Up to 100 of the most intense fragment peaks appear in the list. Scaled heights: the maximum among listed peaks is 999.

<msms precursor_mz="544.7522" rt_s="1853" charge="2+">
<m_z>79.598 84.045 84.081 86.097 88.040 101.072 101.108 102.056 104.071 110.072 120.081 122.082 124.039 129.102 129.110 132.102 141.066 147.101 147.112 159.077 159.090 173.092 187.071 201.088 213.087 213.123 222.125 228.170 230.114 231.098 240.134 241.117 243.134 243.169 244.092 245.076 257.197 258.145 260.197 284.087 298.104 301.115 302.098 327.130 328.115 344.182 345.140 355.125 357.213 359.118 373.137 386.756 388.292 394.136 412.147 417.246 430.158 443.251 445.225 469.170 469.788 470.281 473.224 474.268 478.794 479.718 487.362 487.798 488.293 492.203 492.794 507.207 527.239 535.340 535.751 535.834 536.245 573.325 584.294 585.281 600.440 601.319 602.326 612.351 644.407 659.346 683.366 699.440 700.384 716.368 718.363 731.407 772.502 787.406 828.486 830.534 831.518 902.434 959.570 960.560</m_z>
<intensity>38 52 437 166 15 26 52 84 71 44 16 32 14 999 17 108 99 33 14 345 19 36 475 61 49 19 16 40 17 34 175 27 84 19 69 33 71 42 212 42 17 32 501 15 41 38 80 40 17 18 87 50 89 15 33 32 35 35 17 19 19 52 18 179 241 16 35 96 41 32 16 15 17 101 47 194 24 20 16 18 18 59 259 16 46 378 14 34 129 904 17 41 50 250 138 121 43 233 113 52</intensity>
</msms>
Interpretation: GEDAGGGAGREL (99%)
Mods: none
Chemical formula: C42H69N15O19
Backbone bonds with an ion: 8 of 11
Species: Homo sapiens
Order not fixed by the main ion series: G1-E2, G7-A8, R10-E11
Fragment assignments: 132.102 = y1+ | 417.246 = y3+ | 474.268 = y4+ | 602.326 = y6+ | 659.346 = y7+ | 716.368 = y8+ | 787.406 = y9+ | 902.434 = y10+ | 187.071 = b2+ | 302.098 = b3+ | 373.137 = b4+ | 430.158 = b5+ | 243.134 = y2-H2O+ | 284.087 = b3-H2O+ | 355.125 = b4-H2O+ | 412.147 = b5-H2O+ | 469.170 = b6-H2O+ | 159.077 = a2+ | 345.140 = a4+ | 535.751 = precursor-H2O++ | 244.092 = internal DAG | 245.076 = internal ED | 301.115 = internal DAGG | 84.045 = immonium E-H2O | 86.097 = immonium L/I | 88.040 = immonium D | 102.056 = immonium E

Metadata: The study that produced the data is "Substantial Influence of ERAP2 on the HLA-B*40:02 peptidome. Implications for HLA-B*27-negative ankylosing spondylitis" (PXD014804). The origin of the sample is Homo sapiens. Experimental condition: strain: HMy2.C1R transfected with HLA-B*40:02; material: B lymphoblastoid cells; extract: HLA class I-bound peptides (W6/32 immunoaffinity, acid elution). A protease was not used on the sample before the peptides were measured. The mass spectrometer used was Q Exactive, with HCD as the fragmentation method.